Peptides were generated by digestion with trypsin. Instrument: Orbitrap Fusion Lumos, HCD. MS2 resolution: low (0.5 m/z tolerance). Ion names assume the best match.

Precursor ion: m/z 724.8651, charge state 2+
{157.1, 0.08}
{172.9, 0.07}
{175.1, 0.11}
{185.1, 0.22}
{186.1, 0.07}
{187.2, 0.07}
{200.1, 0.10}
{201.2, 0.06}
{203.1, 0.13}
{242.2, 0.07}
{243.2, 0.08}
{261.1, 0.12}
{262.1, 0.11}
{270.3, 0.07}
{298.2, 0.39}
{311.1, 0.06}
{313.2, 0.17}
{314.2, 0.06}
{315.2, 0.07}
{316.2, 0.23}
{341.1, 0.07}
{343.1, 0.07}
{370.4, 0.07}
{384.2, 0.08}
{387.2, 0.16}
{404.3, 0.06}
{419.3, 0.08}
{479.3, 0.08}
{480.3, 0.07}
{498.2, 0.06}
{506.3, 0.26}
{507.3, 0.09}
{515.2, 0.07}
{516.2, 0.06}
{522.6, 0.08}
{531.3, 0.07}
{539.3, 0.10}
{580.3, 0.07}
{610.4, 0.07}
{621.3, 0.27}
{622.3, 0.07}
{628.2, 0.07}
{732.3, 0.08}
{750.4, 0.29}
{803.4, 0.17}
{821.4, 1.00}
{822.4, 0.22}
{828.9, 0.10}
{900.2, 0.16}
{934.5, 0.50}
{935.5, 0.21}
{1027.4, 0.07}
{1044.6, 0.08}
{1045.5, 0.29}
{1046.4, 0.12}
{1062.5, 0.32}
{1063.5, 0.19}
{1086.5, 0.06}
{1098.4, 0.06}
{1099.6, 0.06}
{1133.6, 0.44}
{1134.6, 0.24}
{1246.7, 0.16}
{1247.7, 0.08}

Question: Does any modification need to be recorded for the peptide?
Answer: None to report.

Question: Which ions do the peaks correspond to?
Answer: 175.1 -> a2, 185.1 -> b2-H2O, 203.1 -> b2, 243.2 -> y2-H2O, 261.1 -> y2, 298.2 -> b3-H2O, 316.2 -> b3, 387.2 -> b4, 419.3 -> y4, 498.2 -> b5-NH3, 506.3 -> y5, 507.3 -> y5 13C, 515.2 -> b5, 610.4 -> b6-H2O, 621.3 -> y6, 622.3 -> y6 13C, 732.3 -> y7-H2O, 750.4 -> y7, 803.4 -> y8-H2O, 821.4 -> y8, 822.4 -> y8 13C, 934.5 -> y9, 935.5 -> y9 13C, 1044.6 -> y10-H2O, 1045.5 -> y10-NH3, 1046.4 -> y10-NH3 13C, 1062.5 -> y10, 1063.5 -> y10 13C, 1133.6 -> y11, 1134.6 -> y11 13C, 1246.7 -> y12, 1247.7 -> y12 13C

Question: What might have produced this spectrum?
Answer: TTLAQIAEDSGTNK [very strong, 99%]